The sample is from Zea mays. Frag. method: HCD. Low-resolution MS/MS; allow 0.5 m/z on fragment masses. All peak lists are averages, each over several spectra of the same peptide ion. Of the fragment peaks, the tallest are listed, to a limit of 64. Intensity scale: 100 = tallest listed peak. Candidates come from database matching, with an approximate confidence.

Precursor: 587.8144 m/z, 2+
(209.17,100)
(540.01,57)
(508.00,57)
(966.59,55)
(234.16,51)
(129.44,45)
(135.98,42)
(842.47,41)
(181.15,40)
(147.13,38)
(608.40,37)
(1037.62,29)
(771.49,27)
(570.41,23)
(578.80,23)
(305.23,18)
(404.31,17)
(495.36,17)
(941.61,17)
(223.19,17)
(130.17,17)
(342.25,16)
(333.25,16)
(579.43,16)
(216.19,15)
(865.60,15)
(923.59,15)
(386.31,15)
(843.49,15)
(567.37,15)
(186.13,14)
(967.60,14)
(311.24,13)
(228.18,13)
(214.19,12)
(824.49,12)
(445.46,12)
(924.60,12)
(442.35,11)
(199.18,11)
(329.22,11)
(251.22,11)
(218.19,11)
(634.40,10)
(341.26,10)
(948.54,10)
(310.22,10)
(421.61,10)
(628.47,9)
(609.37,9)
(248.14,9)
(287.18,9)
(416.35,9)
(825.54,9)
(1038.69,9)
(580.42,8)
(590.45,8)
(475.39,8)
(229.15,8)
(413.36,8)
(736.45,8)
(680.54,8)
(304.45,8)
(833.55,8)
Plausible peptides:
  HATGQLYAVSK 99%
Modifications: none | Chemical formula: C52H83N15O16 | Calculated mass: 1173.6142 Da | Bonds covered: 9 of 10 | Residues the ladder does not order: G4-Q5
Labelled peaks: 147.13 y1, 234.16 y2, 333.25 y3, 404.31 y4, 567.37 y5, 680.54 y6, 865.60 y8, 966.59 y9, 1037.62 y10, 209.17 b2, 310.22 b3, 495.36 b5, 608.40 b6, 771.49 b7, 842.47 b8, 941.61 b9, 130.17 y1-NH3, 216.19 y2-H2O, 948.54 y9-H2O, 590.45 b6-H2O, 824.49 b8-H2O, 923.59 b9-H2O, 181.15 a2, 386.31 y4-H2O or b7++, 578.80 prec-H2O++, 135.98 imm Y, 609.37 b6 isotope, 843.49 b8 isotope, 967.60 y9 isotope, 1038.69 y10 isotope